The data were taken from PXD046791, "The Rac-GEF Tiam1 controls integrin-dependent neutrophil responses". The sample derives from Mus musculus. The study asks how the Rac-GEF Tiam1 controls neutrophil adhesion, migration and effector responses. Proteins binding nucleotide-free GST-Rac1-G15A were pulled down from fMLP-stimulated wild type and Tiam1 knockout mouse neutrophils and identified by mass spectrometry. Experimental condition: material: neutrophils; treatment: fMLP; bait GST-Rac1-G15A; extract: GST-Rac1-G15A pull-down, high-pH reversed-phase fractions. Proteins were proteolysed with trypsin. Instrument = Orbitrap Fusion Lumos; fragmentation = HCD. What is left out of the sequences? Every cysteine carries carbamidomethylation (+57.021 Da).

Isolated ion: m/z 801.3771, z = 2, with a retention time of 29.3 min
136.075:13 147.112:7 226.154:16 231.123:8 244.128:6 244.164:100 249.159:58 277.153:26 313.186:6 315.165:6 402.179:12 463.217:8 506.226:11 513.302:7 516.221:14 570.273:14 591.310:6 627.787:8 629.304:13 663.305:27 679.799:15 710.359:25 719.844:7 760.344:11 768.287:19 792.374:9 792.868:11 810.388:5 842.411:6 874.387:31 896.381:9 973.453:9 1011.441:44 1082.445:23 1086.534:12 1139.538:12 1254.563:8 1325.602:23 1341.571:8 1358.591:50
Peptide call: unknown